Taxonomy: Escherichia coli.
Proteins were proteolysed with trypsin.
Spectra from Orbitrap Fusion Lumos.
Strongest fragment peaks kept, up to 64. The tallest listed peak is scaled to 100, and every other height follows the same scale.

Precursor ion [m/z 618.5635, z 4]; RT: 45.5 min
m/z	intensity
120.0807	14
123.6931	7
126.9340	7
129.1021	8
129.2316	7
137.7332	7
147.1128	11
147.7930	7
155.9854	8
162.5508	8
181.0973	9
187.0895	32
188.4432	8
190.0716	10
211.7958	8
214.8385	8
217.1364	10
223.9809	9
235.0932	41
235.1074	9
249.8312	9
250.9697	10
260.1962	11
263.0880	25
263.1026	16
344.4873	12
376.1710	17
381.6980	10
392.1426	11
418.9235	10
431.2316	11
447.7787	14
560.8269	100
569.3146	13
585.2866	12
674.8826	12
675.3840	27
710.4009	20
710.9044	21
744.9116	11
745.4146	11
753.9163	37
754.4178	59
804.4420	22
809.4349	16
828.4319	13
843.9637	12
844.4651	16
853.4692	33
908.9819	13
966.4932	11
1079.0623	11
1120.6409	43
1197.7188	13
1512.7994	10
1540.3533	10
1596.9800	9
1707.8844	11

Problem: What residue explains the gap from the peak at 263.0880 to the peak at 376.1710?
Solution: For a gap of 113.0830, the match is leucine or isoleucine (L/I), with residue mass 113.0841.

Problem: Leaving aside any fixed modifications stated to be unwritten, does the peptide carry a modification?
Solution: None.

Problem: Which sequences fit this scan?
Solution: {"MMLFDEPTSALDPELRHEVLK": "secure, 99%"}

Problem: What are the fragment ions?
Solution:
ion	m/z
imm. F	120.08
y1-H2O	129.10
y1	147.11
a2	235.09
internal FD-CO	235.11
y2	260.20
b2	263.09
internal FD	263.10
b3	376.17
internal FDE	392.14
y7 2+	447.78
y9 2+	560.83
internal PTSALD	585.29
y11 2+	674.88
y12 2+	710.40
y12 2+ 13C	710.90
y13-H2O 2+	744.91
y13-H2O 2+ 13C	745.41
y13 2+	753.92
y13 2+ 13C	754.42
y14 2+	804.44
y15-H2O 2+	843.96
y15-H2O 2+ 13C	844.47
y16-NH3 2+	908.98
y17-NH3 2+	966.49
y9	1120.64

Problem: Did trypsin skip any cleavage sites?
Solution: 1, after R16.

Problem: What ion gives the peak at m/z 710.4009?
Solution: m/z 710.4009 corresponds to y12 2+, i.e. the last 12 residues (ALDPELRHEVLK), charge 2+.

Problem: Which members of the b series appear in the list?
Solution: b2 and b3.